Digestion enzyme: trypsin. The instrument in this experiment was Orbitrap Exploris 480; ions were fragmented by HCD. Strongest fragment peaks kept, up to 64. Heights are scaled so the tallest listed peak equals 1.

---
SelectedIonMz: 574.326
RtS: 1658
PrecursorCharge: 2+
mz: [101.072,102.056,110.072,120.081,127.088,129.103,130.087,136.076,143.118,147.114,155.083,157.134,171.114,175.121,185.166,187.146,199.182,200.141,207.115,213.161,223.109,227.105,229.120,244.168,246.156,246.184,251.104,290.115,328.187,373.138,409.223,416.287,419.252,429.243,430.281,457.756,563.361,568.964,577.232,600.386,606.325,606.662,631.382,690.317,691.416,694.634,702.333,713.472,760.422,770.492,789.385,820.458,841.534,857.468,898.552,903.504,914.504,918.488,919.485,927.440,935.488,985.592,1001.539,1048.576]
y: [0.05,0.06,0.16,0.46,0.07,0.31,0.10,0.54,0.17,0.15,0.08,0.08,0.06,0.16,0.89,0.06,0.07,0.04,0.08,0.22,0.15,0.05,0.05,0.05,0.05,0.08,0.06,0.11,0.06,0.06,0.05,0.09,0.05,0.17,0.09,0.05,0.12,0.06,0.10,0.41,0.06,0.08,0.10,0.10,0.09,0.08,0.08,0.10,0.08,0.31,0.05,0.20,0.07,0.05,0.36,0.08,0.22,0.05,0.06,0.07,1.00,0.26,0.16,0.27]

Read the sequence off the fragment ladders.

The neutral mass of the precursor (m/z 574.326, 2+) is 1146.637 Da.

y series (read from the C-terminus; start 19.018, water plus a proton):
y1 147.114: +128.096 = K
y2 246.184: +99.070 = V
y4 416.287: +170.103 = a gap (could be A + V, or G + L/I, in either order)
y5 563.361: +147.074 = F
y6 691.416: +128.055 = Q
y7 820.458: +129.042 = E
y8 935.488: +115.030 = D
y9 1048.576: +113.088 = L/I
Gap between the last y ion and the whole peptide (MH+): 99.07 = V

Series: b; read from: N-terminus; start: a proton (1.007):
b2 213.161: +212.154 = a gap (could be L/I + V, in either order)
b3 328.187: +115.026 = D
b(n) 789.385: +461.198 = residues left unassigned
b(n) 1001.539: +212.154 = a gap (could be L/I + V, in either order)
The gap from the last b ion to the whole peptide (MH+, less water) is 128.10, which corresponds to K

Across the two ladders, b 789.385 to the complement of y 416.287: 57.02 = G
Across the two ladders, b 789.385 to the complement of y 246.184: 113.08 = L/I

Result: VLDEQFGIVK, 1146.628 Da (calculated). Note that the steps do not separate L from I.

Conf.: 99%
Peaks accounted for: 101.072 [Q immonium], 102.056 [E immonium], 120.081 [F immonium], 129.103 [y1-H2O], 130.087 [y1-NH3], 143.118 [int. GI-CO], 147.114 [y1], 171.114 [int. GI], 185.166 [a2], 213.161 [b2], 229.120 [int. LD], 246.184 [y2], 328.187 [b3], 373.138 [int. DEQ], 416.287 [y4], 563.361 [y5], 691.416 [y6], 789.385 [b7], 820.458 [y7], 935.488 [y8], 1001.539 [b9], 1048.576 [y9]